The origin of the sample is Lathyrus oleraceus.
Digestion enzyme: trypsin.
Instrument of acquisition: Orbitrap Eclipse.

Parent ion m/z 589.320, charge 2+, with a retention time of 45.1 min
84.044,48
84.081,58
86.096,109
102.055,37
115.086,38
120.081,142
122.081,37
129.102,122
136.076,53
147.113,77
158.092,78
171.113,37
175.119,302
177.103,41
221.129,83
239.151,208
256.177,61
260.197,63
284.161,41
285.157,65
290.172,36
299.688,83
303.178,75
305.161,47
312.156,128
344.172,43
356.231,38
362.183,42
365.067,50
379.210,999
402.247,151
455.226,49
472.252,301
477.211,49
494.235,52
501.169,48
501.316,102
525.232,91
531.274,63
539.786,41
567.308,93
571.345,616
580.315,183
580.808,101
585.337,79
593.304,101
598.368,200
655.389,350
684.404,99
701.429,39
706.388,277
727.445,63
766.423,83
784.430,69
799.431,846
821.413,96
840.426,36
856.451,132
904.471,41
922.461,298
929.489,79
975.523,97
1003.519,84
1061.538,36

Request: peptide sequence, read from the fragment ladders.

Neutral mass 1176.625 Da (precursor m/z 589.320, 2+).

Take water plus a proton (19.018) as the start and read the y series from the C-terminus:
y1 175.119: +156.101 = R
y3 379.210: +204.091 = tentatively F + G, order unknown
y4 494.235: +115.025 = D
y5 593.304: +99.069 = V
y6 706.388: +113.084 = L/I
y7 821.413: +115.025 = D
y8 922.461: +101.048 = T
From the last y ion up to MH+: 255.17 = tentatively R + V, order unknown

b-ion ladder, read starting at the N-terminus, from a single proton (1.007):
b2 256.177: +255.170 = tentatively R + V, order unknown
b4 472.252: +216.075 = tentatively D + T, or E + S, order unknown
b5 585.337: +113.085 = L/I
b6 684.404: +99.067 = V
b7 799.431: +115.027 = D
b8 856.451: +57.020 = G
b9 1003.519: +147.068 = F
Mass difference, last b ion to MH+ minus H2O: 156.10 = R

What the steps support is [gap 255.170]TDLVDGFR; they leave the rest open. Mass does not tell L from I, so L stands for either.

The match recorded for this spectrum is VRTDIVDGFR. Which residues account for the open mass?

Gap 255.170 -> VR (255.170)
The peptide's calculated mass is 1176.625 Da.

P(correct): 0.99
Annotation: 86.096 [imm. L/I], 120.081 [imm. F], 158.092 [y1-NH3], 175.119 [y1], 239.151 [b2-NH3], 256.177 [b2], 305.161 [y2-NH3], 362.183 [y3-NH3], 379.210 [y3], 455.226 [b4-NH3], 472.252 [b4], 477.211 [y4-NH3], 494.235 [y4], 531.274 [y9-NH3^2], 539.786 [y9^2], 580.315 [prec-H2O^2], 580.808 [prec-NH3^2], 585.337 [b5], 593.304 [y5], 684.404 [b6], 706.388 [y6], 799.431 [b7], 821.413 [y7], 856.451 [b8], 922.461 [y8], 975.523 [a9], 1003.519 [b9], 1061.538 [y9-NH3]